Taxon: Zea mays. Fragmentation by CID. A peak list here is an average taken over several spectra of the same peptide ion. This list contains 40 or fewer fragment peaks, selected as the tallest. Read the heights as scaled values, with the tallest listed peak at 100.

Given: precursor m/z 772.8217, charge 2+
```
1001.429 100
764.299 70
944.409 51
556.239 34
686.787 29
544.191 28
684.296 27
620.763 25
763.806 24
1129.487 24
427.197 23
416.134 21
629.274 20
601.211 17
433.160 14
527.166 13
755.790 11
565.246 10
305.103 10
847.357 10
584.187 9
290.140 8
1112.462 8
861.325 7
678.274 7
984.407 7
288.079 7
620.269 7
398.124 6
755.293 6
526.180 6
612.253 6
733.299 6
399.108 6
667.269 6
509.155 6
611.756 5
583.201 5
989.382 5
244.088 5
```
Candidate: GDDQQGPYQEHDR, probability 99%
Order not shown by the fragments: G1-D2, D12-R13
Matched peaks:
y2+: 290.14
y3+: 427.20
y4+: 556.24
y5+: 684.30
y6+: 847.36
y7+: 944.41
y8+: 1001.43
y9+: 1129.49
y9++: 565.25
y10++: 629.27
y11++: 686.79
b3+: 288.08
b4+: 416.13
b5+: 544.19
b6+: 601.21
b8+: 861.33
b9+: 989.38
y5-NH3+: 667.27
y8-NH3+: 984.41
y9-NH3+: 1112.46
y10-H2O++: 620.27
y10-NH3++: 620.76
y11-NH3++: 678.27
b4-H2O+: 398.12
b4-NH3+: 399.11
b5-H2O+: 526.18
b5-NH3+: 527.17
b6-H2O+: 583.20
b6-NH3+: 584.19
prec-H2O++: 763.81
prec-NH3++: 764.30
internal DQ: 244.09